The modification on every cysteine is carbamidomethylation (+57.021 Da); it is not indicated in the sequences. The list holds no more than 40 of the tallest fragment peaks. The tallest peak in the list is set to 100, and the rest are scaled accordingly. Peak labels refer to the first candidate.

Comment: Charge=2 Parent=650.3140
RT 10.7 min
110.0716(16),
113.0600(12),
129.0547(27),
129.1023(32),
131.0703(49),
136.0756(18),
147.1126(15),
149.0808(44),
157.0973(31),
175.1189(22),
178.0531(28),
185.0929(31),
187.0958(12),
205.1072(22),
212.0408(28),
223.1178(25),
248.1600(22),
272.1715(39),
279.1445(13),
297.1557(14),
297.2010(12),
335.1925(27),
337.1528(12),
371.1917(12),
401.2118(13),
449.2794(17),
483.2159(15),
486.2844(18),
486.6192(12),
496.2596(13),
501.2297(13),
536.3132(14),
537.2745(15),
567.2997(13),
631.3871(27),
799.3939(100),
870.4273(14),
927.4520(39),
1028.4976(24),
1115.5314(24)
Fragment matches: 799.3939: y7, 272.1715: y2, 927.4520: y9, 157.0973: a2, 185.0929: b2, 1115.5314: y11, 1028.4976: y10, 175.1189: y1, 483.2159: b6-H2O, 870.4273: y8, 401.2118: y3, 501.2297: b6
Peptide candidates:
#1 SPSTGAPSVDEPR (99%)
Mods: none; Formula: C53H86N16O22; Theoretical neutral mass: 1298.6103 Da; Precursor mass error: +2.5 ppm; Bond coverage: 8 of 12; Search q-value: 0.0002; Protein match: Cytosolic 5'-nucleotidase 1B (Nt5c1b, Q91YE9); Organism: Mus musculus

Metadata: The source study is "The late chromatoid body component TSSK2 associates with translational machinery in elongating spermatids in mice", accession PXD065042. The sample was sourced from Mus musculus. The sample: strain: C57BL/6; material: testis lysate; treatment: anti-TSSK2 immunoprecipitation; extract: co-immunoprecipitation on Protein G beads. Proteins were proteolysed with trypsin. For these measurements the instrument was Q Exactive HF and fragmentation was done by HCD.